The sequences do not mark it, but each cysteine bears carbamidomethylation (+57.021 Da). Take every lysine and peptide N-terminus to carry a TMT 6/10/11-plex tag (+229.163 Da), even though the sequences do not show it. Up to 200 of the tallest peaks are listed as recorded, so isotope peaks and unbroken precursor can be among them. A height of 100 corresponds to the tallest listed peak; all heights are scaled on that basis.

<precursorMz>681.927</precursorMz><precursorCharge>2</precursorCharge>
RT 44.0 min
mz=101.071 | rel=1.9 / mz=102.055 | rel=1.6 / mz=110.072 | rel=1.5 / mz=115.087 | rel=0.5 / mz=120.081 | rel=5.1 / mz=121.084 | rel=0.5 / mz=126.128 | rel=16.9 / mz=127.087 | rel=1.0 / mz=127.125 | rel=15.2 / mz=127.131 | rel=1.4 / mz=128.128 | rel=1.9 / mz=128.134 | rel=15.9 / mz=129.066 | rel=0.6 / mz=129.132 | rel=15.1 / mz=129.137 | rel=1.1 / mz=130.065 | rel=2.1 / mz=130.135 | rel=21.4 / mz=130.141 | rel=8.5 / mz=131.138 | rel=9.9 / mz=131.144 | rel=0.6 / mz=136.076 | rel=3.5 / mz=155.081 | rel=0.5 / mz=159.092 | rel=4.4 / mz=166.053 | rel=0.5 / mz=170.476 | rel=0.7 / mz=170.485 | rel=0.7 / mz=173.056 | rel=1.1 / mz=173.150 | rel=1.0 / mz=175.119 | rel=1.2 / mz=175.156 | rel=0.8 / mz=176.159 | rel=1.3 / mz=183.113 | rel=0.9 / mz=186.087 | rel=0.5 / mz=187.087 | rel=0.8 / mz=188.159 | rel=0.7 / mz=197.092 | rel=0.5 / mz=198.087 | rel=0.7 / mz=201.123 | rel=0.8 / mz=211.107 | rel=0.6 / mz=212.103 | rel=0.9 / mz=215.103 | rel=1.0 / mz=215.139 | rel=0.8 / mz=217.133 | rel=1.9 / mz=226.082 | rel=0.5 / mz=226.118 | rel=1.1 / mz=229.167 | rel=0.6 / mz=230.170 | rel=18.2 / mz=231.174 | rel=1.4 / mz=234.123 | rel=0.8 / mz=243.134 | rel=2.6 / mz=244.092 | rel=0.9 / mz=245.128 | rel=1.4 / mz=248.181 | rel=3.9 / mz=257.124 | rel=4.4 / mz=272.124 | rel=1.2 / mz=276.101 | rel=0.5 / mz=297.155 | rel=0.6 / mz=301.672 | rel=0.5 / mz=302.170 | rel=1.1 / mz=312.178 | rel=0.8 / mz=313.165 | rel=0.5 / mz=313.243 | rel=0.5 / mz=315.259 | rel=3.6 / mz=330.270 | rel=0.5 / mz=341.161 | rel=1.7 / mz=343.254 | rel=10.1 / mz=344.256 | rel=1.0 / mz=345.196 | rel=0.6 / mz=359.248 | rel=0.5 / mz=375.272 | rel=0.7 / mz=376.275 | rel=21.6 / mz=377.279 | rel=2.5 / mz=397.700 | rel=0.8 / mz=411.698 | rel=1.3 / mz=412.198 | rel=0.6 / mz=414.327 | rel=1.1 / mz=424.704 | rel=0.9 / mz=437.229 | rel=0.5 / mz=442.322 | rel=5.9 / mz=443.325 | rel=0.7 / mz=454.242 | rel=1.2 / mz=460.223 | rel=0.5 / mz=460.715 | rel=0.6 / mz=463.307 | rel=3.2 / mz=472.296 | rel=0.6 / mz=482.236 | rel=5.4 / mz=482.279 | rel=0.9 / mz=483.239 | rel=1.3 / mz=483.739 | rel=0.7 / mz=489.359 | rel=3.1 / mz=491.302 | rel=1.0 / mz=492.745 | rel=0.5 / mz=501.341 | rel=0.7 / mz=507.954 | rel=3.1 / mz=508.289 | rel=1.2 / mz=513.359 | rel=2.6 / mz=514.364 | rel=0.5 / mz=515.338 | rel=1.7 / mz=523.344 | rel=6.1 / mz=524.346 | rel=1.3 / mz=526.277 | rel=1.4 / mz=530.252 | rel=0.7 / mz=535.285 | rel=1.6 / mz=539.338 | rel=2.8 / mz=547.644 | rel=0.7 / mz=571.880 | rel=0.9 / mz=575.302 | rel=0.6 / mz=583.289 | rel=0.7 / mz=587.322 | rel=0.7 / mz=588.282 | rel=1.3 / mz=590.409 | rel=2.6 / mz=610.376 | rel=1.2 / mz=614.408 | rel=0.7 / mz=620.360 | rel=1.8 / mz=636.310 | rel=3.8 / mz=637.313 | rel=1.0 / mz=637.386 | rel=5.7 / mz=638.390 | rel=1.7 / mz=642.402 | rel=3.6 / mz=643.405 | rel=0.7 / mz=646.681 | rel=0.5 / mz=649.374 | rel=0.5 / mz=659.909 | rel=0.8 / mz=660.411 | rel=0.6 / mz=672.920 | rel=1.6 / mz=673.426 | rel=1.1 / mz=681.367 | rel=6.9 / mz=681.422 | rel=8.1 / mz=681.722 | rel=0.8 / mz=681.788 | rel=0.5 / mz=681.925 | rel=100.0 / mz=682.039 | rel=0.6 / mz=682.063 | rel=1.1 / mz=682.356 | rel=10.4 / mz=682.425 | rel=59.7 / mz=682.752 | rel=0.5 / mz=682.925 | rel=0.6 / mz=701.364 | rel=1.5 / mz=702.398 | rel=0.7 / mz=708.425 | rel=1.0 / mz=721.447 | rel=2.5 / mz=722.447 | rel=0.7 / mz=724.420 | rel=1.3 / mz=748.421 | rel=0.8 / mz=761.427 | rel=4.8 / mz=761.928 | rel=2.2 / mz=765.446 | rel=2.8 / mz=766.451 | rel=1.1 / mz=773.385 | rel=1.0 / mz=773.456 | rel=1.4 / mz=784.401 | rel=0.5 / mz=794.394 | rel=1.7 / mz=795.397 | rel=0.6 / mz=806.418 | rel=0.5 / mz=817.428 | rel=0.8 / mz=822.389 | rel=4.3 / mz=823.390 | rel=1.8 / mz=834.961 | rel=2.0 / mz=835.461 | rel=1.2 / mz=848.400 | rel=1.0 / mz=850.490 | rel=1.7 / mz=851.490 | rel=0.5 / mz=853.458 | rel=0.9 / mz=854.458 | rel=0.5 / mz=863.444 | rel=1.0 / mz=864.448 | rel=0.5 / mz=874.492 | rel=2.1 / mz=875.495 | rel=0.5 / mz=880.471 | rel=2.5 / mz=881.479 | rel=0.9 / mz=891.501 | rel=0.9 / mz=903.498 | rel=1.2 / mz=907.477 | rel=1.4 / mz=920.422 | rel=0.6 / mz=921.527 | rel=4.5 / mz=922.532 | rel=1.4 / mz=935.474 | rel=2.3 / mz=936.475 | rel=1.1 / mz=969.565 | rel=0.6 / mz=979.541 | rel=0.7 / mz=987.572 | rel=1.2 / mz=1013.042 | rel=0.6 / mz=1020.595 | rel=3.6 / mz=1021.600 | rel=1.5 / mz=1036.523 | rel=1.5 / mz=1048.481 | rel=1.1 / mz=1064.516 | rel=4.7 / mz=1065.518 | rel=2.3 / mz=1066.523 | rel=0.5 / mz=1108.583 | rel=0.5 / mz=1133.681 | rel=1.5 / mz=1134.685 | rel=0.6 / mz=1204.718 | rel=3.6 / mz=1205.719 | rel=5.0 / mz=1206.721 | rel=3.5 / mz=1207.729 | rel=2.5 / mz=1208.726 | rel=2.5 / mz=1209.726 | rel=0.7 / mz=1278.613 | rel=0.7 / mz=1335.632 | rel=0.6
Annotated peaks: [(102.055, "Imm-E"), (126.128, "reporter"), (127.125, "reporter"), (127.131, "reporter"), (128.128, "reporter"), (128.134, "reporter"), (129.132, "reporter"), (129.137, "reporter"), (130.135, "reporter"), (130.141, "reporter"), (131.138, "reporter"), (131.144, "reporter"), (230.170, "whole tag"), (231.174, "whole tag isotope"), (315.259, "a1"), (343.254, "b1"), (344.256, "b1 isotope"), (359.248, "y1-NH3"), (376.275, "y1"), (377.279, "y1 isotope"), (414.327, "a2"), (442.322, "b2"), (443.325, "b2 isotope"), (489.359, "y2"), (513.359, "b3"), (514.364, "b3 isotope"), (590.409, "y3"), (614.408, "a4"), (642.402, "b4"), (643.405, "b4 isotope"), (672.920, "p-H2O++"), (673.426, "p-H2O++ isotope"), (681.925, "p++"), (721.447, "y4"), (722.447, "y4 isotope"), (850.490, "y5"), (851.490, "y5 isotope"), (874.492, "b6"), (875.495, "b6 isotope"), (921.527, "y6"), (922.532, "y6 isotope"), (969.565, "b7-H2O"), (987.572, "b7"), (1020.595, "y7"), (1021.600, "y7 isotope")]
Top candidate: LVAEMTLK (prob. 0.99)
Formula: C56[13C]8H113N11[15N]2O16S | Calculated mass: 1361.8358 Da | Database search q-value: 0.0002 | Precursor neutral mass: 1361.839 Da | Order not fixed by the main ion series: none

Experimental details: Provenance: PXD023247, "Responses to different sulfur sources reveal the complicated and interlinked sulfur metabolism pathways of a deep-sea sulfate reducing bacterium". Species of origin: Oceanidesulfovibrio marinus. Sample conditions: run type: fraction series; strain: CS1; material: cells. Enzymatic digestion was performed using trypsin. The peptide ions were fragmented by HCD; the mass spectrometer was Q Exactive Plus.